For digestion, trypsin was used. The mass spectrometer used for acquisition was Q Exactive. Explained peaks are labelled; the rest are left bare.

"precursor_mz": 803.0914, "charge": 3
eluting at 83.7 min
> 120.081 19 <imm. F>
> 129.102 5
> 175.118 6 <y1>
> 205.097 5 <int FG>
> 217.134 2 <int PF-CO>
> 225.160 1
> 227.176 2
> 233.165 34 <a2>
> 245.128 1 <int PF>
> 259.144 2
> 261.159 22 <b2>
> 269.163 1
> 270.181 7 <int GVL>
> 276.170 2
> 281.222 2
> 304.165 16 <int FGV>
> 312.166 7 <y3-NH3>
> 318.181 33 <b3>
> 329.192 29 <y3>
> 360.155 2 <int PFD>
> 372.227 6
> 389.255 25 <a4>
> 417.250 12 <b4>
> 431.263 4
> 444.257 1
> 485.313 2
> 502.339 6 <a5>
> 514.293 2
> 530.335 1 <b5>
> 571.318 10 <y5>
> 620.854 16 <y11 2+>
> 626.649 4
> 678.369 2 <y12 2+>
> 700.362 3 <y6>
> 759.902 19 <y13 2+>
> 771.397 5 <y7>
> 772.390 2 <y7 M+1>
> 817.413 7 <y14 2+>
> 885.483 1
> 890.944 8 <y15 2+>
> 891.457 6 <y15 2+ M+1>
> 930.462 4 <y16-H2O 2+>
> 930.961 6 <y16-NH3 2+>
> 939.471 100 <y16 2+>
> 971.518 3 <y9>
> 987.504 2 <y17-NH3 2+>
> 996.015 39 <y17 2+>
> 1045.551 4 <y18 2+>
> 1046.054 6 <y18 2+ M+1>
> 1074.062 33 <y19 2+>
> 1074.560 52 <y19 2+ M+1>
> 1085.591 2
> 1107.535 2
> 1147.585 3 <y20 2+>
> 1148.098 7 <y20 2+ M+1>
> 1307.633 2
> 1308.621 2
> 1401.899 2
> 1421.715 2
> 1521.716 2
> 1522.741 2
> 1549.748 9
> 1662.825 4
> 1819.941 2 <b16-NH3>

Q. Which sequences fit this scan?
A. LFGVLPFDYDRLSIAELEPGR
Posterior probability: 99%

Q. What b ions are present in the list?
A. b2, b3, b4 and b5.

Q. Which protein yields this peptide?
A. Uncharacterized conserved protein (ERS007739_02049, A0A916P7Y9), residues 70 to 90; the same sequence is also encoded elsewhere (other genes: 2).